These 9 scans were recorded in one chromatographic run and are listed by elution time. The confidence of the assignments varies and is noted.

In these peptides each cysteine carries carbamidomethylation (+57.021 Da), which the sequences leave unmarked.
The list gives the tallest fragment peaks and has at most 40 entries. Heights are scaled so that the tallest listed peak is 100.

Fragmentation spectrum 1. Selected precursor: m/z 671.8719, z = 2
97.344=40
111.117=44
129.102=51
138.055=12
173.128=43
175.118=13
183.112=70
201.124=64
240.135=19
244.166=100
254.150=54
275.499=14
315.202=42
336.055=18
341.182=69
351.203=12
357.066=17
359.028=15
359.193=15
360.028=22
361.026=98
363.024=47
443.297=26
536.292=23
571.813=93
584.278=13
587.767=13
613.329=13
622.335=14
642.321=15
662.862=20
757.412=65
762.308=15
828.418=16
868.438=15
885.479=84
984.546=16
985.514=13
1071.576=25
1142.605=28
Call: VTASVQAQDKAPK - 0.99
Peak annotations: 129.102 y1-H2O, 173.128 a2, 183.112 b2-H2O, 201.124 b2, 244.166 y2, 254.150 b3-H2O, 315.202 y3, 341.182 b4-H2O, 359.193 b4, 443.297 y4, 536.292 y10²⁺, 571.813 y11²⁺, 613.329 y12-H2O²⁺, 622.335 y12²⁺, 662.862 prec-H2O²⁺, 757.412 y7, 885.479 y8, 984.546 y9, 1071.576 y10, 1142.605 y11

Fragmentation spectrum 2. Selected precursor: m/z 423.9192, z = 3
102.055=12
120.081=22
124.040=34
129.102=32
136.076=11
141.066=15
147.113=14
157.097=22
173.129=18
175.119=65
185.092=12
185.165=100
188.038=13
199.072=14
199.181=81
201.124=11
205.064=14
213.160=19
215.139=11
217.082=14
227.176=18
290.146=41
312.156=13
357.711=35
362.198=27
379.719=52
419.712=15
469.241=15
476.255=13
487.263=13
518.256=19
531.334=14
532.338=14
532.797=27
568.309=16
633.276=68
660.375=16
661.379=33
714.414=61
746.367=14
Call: LIESIPENKVK - 0.90
Peak annotations: 102.055 imm E, 129.102 y1-H2O, 147.113 y1, 199.181 a2, 227.176 b2, 357.711 y6²⁺, 714.414 y6

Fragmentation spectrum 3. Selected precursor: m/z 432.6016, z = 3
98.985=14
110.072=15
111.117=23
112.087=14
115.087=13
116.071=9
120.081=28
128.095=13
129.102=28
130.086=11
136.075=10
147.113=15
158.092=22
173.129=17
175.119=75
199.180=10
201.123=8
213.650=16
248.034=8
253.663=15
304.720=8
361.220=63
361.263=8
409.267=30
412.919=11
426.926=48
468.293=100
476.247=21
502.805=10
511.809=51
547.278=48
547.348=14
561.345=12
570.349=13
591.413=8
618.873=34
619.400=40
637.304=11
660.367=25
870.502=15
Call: RLRPLIADSVR - 0.99
Peak annotations: 112.087 imm R-NH3, 158.092 y1-NH3, 175.119 y1, 213.650 b3²⁺, 253.663 b4-NH3²⁺, 361.220 y3, 409.267 b3-NH3, 426.926 prec-NH3³⁺, 468.293 b8²⁺, 476.247 y4, 502.805 b9-H2O²⁺, 511.809 b9²⁺, 547.278 y5, 561.345 b10²⁺, 570.349 y10²⁺, 619.400 b5-NH3, 660.367 y6, 870.502 y8

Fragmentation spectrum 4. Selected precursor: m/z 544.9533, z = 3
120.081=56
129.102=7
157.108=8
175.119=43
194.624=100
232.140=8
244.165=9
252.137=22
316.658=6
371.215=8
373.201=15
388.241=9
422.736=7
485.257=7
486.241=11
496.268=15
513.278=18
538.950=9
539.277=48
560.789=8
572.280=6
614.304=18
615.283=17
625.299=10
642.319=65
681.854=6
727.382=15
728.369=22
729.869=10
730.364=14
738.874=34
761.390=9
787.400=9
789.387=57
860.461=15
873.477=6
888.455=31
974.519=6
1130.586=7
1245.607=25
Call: RNIEEFVLEDGRR - 0.99
Peak annotations: 120.081 imm F, 157.108 y1-H2O, 175.119 y1, 194.624 y3²⁺, 252.137 y4²⁺, 316.658 y5²⁺, 371.215 y3-NH3, 373.201 y6²⁺, 388.241 y3, 422.736 y7²⁺, 485.257 y4-H2O, 486.241 y4-NH3, 496.268 y8²⁺, 513.278 b4, 538.950 prec-H2O³⁺, 539.277 prec-NH3³⁺, 560.789 y9²⁺, 614.304 y5-H2O, 615.283 y5-NH3, 625.299 b5-NH3, 642.319 b5, 681.854 y11²⁺, 727.382 y6-H2O, 728.369 y6-NH3, 729.869 b12²⁺, 730.364 y12-NH3²⁺, 738.874 y12²⁺, 761.390 a6, 789.387 b6, 860.461 a7, 888.455 b7, 1130.586 b9, 1245.607 b10

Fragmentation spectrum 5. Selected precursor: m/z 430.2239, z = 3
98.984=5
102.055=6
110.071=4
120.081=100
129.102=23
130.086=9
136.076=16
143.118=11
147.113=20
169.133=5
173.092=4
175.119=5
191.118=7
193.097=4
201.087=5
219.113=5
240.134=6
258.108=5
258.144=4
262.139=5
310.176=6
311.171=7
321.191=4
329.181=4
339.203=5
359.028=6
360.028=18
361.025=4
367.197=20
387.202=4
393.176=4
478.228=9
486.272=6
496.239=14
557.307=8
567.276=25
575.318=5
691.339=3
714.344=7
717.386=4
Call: EKVFAFAEGYK - 0.99
Peak annotations: 102.055 a1, 120.081 imm F, 129.102 y1-H2O, 130.086 y1-NH3, 136.076 imm Y, 147.113 y1, 173.092 int AE-CO, 191.118 int FA-CO, 201.087 int AE, 219.113 int FA, 240.134 b2-H2O, 258.108 int AEG, 258.144 b2, 310.176 y2, 339.203 b3-H2O, 367.197 y3, 478.228 y4-H2O, 486.272 b4-H2O, 496.239 y4, 557.307 b5-H2O, 567.276 y5, 575.318 b5, 714.344 y6

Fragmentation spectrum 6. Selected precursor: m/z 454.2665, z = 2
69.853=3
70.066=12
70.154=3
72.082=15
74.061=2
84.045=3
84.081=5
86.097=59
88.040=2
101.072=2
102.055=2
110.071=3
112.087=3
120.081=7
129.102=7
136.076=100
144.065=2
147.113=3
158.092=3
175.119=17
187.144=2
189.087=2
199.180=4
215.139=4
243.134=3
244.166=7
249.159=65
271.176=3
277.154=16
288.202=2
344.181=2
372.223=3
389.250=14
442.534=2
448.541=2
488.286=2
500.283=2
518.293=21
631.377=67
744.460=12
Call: YLLETLR - 0.65; else YILETLR - 0.35
These differ only by I and L, which have the same mass.
Peak annotations under the best match: 74.061 imm T, 84.045 imm E-H2O, 86.097 imm L/I, 102.055 imm E, 112.087 imm R-NH3, 136.076 imm Y, 158.092 y1-NH3, 175.119 y1, 187.144 int TL-CO, 215.139 int TL, 243.134 int LE, 249.159 a2, 271.176 y2-NH3, 277.154 b2, 288.202 y2, 344.181 int LET, 389.250 y3, 500.283 y4-H2O, 518.293 y4, 631.377 y5, 744.460 y6

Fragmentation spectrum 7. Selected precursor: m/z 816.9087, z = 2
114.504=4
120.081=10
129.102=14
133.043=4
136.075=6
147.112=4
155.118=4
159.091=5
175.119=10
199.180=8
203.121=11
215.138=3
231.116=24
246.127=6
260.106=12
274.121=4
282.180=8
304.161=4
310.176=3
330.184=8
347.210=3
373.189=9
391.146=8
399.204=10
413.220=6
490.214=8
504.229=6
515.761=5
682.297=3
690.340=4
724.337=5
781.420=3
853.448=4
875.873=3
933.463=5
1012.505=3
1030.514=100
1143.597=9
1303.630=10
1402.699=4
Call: VMVCIPSGVTGVEER - 0.99
Peak annotations: 133.043 imm C(cam), 175.119 y1, 203.121 a2, 231.116 b2, 246.127 int CI-CO, 260.106 int VC, 274.121 int CI, 304.161 y2, 330.184 b3, 373.189 int VCI, 391.146 int MVC, 490.214 b4, 504.229 int MVCI, 515.761 y10²⁺, 690.340 y6, 933.463 y9, 1012.505 y10-H2O, 1030.514 y10, 1143.597 y11, 1303.630 y12, 1402.699 y13

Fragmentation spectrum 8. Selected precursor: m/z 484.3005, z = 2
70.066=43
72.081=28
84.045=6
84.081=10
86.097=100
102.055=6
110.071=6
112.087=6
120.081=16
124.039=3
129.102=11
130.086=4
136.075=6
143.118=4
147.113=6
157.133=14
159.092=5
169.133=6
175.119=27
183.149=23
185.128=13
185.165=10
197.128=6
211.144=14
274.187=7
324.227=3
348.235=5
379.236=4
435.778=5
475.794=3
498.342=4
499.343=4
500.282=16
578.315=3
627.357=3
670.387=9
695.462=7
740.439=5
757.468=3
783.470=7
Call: LALGIPEVR - 0.99
Peak annotations: 70.066 imm P, 72.081 imm V, 84.045 imm E-H2O, 86.097 imm L/I, 102.055 imm E, 112.087 imm R-NH3, 157.133 a2, 175.119 y1, 183.149 int IP-CO, 185.128 b2, 211.144 int IP, 274.187 y2, 500.282 y4, 670.387 y6, 783.470 y7

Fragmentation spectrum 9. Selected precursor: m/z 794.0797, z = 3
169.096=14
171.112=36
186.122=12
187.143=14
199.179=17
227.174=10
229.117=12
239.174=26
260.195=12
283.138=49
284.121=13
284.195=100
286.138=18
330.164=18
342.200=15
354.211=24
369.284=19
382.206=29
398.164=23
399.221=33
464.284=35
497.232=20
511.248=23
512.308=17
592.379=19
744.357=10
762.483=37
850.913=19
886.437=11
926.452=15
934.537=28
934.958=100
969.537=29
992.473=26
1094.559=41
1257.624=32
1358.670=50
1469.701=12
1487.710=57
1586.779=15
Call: LGLLDPANVETYCGDGLKGFLK - 0.99
Peak annotations: 169.096 int PA, 171.112 b2, 186.122 int KG, 199.179 int LL-CO, 227.174 int LL, 229.117 int LD, 260.195 y2, 283.138 int PAN, 284.121 int DPA, 284.195 b3, 286.138 int DGL, 330.164 int VET, 342.200 int LLD, 382.206 int PANV, 398.164 int DPAN, 399.221 int GLLD, 464.284 y4, 511.248 int PANVE, 512.308 b5, 592.379 y5, 744.357 y13²⁺, 762.483 y7, 850.913 y15²⁺, 886.437 y16²⁺, 926.452 y17-NH3²⁺, 934.537 y9, 934.958 y17²⁺, 992.473 y18²⁺, 1094.559 y10, 1257.624 y11, 1358.670 y12, 1469.701 y13-H2O, 1487.710 y13, 1586.779 y14

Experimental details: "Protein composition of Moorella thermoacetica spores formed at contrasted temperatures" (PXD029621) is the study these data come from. The material is from Moorella thermoacetica ATCC 39073. Recorded for this sample: strain: ATCC 39073; material: spores; treatment: sporulation at 55 °C; medium: meat liver agar; extract: total spore protein extract. Proteolysis: trypsin. Recorded with HCD fragmentation (instrument: Exactive Plus).